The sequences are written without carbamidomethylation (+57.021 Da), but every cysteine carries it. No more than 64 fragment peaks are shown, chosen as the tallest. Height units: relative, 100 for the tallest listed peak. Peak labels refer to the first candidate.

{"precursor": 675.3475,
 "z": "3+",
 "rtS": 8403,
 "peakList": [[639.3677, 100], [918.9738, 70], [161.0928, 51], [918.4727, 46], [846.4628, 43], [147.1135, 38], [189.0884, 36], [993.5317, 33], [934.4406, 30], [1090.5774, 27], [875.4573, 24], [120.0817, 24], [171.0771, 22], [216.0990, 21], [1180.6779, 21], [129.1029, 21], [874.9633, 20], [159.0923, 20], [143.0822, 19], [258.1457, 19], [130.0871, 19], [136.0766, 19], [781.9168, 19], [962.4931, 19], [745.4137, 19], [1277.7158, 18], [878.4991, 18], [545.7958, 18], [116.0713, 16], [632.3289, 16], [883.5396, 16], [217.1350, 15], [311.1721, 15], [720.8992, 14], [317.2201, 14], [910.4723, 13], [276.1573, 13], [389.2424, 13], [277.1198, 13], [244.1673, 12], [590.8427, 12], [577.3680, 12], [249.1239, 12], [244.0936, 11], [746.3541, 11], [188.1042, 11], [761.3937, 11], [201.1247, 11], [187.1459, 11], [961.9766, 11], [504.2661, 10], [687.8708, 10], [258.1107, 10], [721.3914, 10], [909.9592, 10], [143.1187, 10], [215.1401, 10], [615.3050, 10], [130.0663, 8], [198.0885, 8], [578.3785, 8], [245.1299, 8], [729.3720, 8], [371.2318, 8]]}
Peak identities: 120.0817 -> imm. F | 129.1029 -> y(1)-H2O | 130.0663 -> y(2)-NH3 2+ | 130.0871 -> y(1)-NH3 | 147.1135 -> y(1) | 159.0923 -> imm. W | 161.0928 -> a(2) | 171.0771 -> b(2)-H2O | 187.1459 -> TL-CO internal | 188.1042 -> SQ-CO internal | 189.0884 -> b(2) | 198.0885 -> SQ-H2O internal | 215.1401 -> TL internal | 216.0990 -> SQ internal | 217.1350 -> PF-CO internal | 244.0936 -> QD internal | 245.1299 -> PF internal | 249.1239 -> FT internal | 258.1107 -> b(3)-H2O | 258.1457 -> y(2)-H2O | 276.1573 -> y(2) | 371.2318 -> y(3)-H2O | 389.2424 -> y(3) | 504.2661 -> y(4) | 545.7958 -> y(9) 2+ | 615.3050 -> y(5)-NH3 | 632.3289 -> y(5) | 745.4137 -> y(6) | 781.9168 -> y(13) 2+ | 846.4628 -> y(7) | 874.9633 -> y(14) 2+ | 875.4573 -> y(14) 2+ isotope | 909.9592 -> y(15)-NH3 2+ | 918.4727 -> y(15) 2+ | 918.9738 -> y(15) 2+ isotope | 934.4406 -> b(8) | 993.5317 -> y(8) | 1090.5774 -> y(9)
Peptide call: TSSWTRSQPFTLQDLEK, confident
Modifications: none
Theoretical neutral mass: 2023.0011 Da
Explained intensity: 65%
Backbone bonds with an ion: 12 of 16
From protein: Midasin (MDN1, Q9NU22)
Residues the ladder does not order: T1-S2, T5-Q8

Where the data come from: Source species: Homo sapiens. Sample conditions: method: Q Exactive, LC-MS/MS. The peptides result from digestion with trypsin. Which fragmentation method? HCD.